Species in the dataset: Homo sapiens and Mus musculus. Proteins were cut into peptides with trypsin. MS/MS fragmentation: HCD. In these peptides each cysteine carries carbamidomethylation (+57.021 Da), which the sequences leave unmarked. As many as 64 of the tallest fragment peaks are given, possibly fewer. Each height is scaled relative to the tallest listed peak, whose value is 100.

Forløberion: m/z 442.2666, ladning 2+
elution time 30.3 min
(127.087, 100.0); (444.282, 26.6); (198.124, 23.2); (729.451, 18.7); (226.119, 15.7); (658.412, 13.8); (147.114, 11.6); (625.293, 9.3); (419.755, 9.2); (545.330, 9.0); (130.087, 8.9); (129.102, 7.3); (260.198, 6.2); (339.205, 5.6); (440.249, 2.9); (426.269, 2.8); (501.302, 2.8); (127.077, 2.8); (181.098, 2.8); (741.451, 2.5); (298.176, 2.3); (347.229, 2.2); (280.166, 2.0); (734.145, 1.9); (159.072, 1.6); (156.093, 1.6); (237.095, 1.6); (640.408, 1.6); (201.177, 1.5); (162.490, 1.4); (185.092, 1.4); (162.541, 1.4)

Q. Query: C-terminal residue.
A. Lysine [K].

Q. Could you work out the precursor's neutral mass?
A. Evaluating 2 × (m/z − 1.00728) gives 882.519 Da.

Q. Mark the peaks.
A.
147.114 → y1
260.198 → y2
444.282 → y4
658.412 → y6
226.119 → b2
440.249 → b4
129.102 → y1-H2O
130.087 → y1-NH3
426.269 → y4-H2O
640.408 → y6-H2O
198.124 → a2
280.166 → int. LSP-H2O
298.176 → int. LSP

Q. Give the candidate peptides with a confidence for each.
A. PQTLSPLK (probable); or PQLTSPLK (outside chance)
The peaks leave doubt about the order of one residue pair.